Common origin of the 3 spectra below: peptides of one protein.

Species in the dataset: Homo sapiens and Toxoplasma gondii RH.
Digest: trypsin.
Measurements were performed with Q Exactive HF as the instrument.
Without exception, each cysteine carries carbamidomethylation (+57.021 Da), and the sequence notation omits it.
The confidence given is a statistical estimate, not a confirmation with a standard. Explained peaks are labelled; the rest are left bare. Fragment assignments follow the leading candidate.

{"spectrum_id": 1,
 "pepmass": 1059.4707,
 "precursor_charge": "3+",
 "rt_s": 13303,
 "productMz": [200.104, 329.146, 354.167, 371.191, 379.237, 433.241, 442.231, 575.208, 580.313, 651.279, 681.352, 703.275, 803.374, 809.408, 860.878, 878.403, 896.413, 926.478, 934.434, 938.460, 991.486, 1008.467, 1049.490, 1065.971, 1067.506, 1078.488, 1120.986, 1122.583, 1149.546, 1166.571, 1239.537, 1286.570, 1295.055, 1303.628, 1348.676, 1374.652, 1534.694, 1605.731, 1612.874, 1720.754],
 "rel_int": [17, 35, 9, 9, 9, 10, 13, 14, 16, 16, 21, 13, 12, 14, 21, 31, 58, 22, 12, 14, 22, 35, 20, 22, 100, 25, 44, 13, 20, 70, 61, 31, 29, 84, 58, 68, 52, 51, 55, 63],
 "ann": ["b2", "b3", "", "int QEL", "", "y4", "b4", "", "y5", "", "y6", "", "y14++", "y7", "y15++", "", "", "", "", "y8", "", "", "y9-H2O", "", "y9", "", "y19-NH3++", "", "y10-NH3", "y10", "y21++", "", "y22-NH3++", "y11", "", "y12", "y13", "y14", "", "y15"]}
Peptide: AQELEQGYQDFFDACAHVEEQTFNTAK, 0.99

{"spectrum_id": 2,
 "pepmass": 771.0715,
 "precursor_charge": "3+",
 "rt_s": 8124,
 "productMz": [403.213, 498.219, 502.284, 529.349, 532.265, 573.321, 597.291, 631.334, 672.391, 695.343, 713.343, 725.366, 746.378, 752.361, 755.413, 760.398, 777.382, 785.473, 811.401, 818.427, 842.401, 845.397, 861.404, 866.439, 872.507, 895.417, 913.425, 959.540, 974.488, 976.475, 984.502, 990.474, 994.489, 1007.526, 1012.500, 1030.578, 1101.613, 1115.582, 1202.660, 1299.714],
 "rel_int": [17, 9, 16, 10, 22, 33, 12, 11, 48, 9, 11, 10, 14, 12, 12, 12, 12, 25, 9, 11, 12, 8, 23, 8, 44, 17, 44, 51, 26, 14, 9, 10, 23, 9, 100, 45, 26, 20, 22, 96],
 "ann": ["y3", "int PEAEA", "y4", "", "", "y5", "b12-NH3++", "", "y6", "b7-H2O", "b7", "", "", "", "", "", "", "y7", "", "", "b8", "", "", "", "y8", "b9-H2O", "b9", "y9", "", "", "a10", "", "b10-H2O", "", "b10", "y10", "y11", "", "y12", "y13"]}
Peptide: EASKPEAEAVPTAASSLVAVPMR, 0.99

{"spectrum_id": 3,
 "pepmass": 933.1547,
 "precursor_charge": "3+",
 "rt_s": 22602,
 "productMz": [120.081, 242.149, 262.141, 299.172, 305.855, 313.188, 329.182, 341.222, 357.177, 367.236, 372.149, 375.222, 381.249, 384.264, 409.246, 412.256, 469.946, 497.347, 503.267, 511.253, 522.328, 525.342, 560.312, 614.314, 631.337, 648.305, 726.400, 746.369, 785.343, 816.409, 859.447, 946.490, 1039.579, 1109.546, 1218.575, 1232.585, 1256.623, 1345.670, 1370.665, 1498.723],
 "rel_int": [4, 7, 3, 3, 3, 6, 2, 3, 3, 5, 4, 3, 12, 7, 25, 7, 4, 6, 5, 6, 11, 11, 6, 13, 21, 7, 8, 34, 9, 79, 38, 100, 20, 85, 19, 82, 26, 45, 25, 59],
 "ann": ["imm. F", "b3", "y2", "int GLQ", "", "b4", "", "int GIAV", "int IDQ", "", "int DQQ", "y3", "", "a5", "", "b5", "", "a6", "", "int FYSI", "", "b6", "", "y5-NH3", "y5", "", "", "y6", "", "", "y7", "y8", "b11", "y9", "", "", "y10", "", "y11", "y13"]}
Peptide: AGIAVLSEGLQFIGANFYSIDQQIDK, 0.99

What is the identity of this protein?
Uncharacterized protein (BN1205_083300, B9PTP9, Toxoplasma gondii).

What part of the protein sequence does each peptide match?
EASKPEAEAVPTAASSLVAVPMR (237-259), AGIAVLSEGLQFIGANFYSIDQQIDK (352-377), AQELEQGYQDFFDACAHVEEQTFNTAK (525-551).

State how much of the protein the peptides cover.
That is 76 of 937 residues, so 8%.